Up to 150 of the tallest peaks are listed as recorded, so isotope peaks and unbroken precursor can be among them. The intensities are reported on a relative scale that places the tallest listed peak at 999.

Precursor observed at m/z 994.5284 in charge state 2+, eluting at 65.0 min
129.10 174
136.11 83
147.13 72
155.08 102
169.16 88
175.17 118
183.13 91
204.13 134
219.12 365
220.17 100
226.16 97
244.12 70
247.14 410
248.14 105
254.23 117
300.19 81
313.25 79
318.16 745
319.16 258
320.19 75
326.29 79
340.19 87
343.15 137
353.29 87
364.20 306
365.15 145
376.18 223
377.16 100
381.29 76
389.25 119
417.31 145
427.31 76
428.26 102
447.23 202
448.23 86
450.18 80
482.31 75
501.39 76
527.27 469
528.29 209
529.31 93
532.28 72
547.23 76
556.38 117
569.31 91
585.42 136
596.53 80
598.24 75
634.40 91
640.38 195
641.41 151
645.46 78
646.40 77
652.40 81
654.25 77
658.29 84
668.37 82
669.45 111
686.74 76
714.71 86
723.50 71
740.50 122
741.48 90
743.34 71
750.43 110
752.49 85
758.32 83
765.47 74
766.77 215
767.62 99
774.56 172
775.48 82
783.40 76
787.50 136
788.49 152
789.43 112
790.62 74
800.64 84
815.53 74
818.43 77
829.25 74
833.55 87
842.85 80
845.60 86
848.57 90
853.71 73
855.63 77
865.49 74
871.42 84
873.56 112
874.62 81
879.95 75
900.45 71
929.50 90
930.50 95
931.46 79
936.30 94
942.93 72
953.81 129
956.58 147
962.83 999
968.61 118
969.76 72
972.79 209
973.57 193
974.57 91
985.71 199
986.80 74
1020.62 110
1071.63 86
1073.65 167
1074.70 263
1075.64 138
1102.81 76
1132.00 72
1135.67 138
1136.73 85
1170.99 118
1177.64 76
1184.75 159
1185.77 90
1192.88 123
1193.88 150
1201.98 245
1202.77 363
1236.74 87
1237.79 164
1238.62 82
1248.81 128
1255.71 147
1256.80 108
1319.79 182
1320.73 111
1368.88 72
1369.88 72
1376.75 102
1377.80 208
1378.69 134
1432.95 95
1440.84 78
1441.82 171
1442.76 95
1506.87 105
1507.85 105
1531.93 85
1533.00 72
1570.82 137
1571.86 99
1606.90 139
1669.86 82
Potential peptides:
1. KLAQDLALDM[Oxidation]VEGSAALAR (probable, 90%)
Modified residues: oxidation on M10; Bond coverage: 11 of 18; From protein: Pyrroline-5-carboxylate reductase (TGME49_236070, S8ETF2); Precursor neutral mass: 1987.042 Da; Residues whose order the peaks leave open: L2-A3, Q4-D5, V11-E12, G13-S14, A15-A18
Fragment matches: 175.17 = y1, 313.25 = b3, 501.39 = y5, 556.38 = b5, 645.46 = y7, 652.40 = b6-NH3, 669.45 = b6, 723.50 = b7-NH3, 740.50 = b7, 774.56 = y8 or y15 2+, 853.71 = b8, 855.63 = y9-H2O, 873.56 = y9, 874.62 = y9 iso1, 930.50 = y18 2+, 968.61 = b9, 969.76 = b9 iso1, 985.71 = parent-H2O 2+, 1020.62 = y10, 1135.67 = y11, 1136.73 = y11 iso1, 1248.81 = y12, 1319.79 = y13, 1320.73 = y13 iso1

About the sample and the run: The sample material stems from Toxoplasma gondii. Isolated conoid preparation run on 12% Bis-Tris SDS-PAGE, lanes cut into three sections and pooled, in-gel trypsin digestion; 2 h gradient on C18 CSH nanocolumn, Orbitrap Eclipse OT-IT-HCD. Proteins were cut into peptides with trypsin. Instrument | Orbitrap Eclipse. MS2 resolution: low (0.5 m/z tolerance).